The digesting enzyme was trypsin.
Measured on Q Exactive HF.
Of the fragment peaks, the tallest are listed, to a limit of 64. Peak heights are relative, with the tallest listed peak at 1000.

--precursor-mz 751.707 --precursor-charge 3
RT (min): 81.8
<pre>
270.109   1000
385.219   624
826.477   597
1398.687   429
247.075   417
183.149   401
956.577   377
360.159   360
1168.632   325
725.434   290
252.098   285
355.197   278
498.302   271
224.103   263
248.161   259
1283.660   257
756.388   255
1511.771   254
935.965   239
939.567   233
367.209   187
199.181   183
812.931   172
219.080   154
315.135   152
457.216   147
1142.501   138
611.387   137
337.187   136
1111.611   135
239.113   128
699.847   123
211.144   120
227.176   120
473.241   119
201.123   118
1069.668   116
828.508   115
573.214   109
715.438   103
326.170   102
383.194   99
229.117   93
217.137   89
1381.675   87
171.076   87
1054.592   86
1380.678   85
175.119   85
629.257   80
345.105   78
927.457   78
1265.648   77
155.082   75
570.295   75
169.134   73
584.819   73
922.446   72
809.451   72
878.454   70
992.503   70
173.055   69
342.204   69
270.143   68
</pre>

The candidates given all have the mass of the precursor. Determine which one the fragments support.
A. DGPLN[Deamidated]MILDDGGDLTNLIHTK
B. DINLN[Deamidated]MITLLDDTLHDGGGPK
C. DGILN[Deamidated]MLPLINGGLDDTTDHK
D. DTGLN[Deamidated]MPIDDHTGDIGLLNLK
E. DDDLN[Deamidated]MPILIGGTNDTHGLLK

Option A: DGPLN[Deamidated]MILDDGGDLTNLIHTK.

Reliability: 98%
Assigned peaks: internal GP = 155.082; b2 = 173.055; internal PL-28 = 183.149; internal IL-28 = 199.181; internal LN[Deamidated]-28 = 201.123; internal PL = 211.144; internal N[Deamidated]M-28 = 219.080; internal IL = 227.176; internal LN[Deamidated] = 229.117; internal HT = 239.113; internal N[Deamidated]M = 247.075; y2 = 248.161; b3-18 = 252.098; b3 = 270.109; internal PLN[Deamidated] = 326.170; internal ILD = 342.204; internal DDGG = 345.105; a4 = 355.197; internal LN[Deamidated]M = 360.159; y3-18 = 367.209; b4 = 383.194; y3 = 385.219; internal LN[Deamidated]MI = 473.241; y4 = 498.302; internal PLN[Deamidated]MI = 570.295; y11^2 = 584.819; y5 = 611.387; b6 = 629.257; y13^2 = 699.847; y6 = 725.434; y14^2 = 756.388; y7-17 = 809.451; y15^2 = 812.931; y7 = 826.477; y16^2 = 878.454; y17-17^2 = 927.457; y17^2 = 935.965; y8 = 939.567; y18^2 = 992.503; y9 = 1054.592; y10 = 1111.611; b11 = 1142.501; y11 = 1168.632; y12-18 = 1265.648; y12 = 1283.660; y13-18 = 1380.678; y13-18 13C = 1381.675; y13 = 1398.687; y14 = 1511.771